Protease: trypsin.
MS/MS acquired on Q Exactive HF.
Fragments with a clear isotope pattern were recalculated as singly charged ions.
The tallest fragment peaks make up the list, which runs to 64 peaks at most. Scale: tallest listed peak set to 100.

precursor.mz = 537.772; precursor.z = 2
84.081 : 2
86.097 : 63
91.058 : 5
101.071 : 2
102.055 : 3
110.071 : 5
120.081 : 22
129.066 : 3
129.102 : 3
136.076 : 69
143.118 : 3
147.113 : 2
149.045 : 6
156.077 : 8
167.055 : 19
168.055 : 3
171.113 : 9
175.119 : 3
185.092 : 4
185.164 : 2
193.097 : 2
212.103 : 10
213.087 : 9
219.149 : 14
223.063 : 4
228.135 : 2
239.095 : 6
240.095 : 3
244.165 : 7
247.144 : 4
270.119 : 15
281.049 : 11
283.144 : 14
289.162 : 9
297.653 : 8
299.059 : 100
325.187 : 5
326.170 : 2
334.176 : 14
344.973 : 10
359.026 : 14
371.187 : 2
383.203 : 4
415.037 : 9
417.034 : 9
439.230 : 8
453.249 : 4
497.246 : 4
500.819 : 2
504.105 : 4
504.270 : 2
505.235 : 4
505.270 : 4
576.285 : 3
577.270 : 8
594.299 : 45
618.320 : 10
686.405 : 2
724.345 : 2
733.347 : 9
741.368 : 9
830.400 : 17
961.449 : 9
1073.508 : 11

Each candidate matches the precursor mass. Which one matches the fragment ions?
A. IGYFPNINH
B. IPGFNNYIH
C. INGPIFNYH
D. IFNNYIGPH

Candidate A.

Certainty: 0.99
Fragment ions: immonium Y at 136.08, immonium L/I at 86.10, y5 at 594.30, immonium F at 120.08, y2 at 270.12, b3 at 334.18, int. PN at 212.10, y6 at 741.37, b2 at 171.11, y8 at 961.45, y5 2+ at 297.65, y1 at 156.08, y5-NH3 at 577.27, int. PNIN at 439.23, immonium H at 110.07, int. PNI at 325.19, y3 at 383.20, y4 at 497.25, a2 at 143.12, int. NI at 228.14, y6 2+ at 371.19, y6-NH3 at 724.35